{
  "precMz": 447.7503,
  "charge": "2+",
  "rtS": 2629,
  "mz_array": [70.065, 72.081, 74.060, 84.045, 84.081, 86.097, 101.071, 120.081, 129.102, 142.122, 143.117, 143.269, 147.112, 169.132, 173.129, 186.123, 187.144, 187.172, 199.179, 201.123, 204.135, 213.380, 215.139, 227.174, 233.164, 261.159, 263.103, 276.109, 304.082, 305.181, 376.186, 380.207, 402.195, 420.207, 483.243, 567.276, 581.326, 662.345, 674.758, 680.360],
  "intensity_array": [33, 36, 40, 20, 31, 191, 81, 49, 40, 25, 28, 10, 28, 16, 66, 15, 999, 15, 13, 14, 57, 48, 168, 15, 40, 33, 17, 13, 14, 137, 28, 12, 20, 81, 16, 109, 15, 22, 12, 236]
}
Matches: {"TILFDTGK": "confident"}
Theoretical neutral mass: 893.4858 Da; Matched intensity: 83%
Peaks accounted for:
ion	m/z
a2+	187.144
y6+	680.360
imm L/I	86.097
b2+	215.139
y3+	305.181
y5+	567.276
y4+	420.207
y2+	204.135
imm F	120.081
a1+	74.060
internal-LF-CO	233.164
y1-H2O+	129.102
internal-LF	261.159
imm K-NH3	84.081
y1+	147.112
internal-LFD	376.186
y6-H2O+	662.345
y4-H2O+	402.195
internal-FD	263.103
internal-IL	227.174
y2-H2O+	186.123
internal-IL-CO	199.179

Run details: The analysed material came from Maribacter sp. MAR_2009_72. Recorded for this sample: strain: MAR_2009_72 (DSM 29384); material: cells; medium: HaHa_100V with 0.3 g/L casamino acids; treatment: galactose; dose: 2 g/L; time: harvest at OD600 0.25. The proteins were cleaved with trypsin. Data were collected with HCD fragmentation on Q Exactive HF.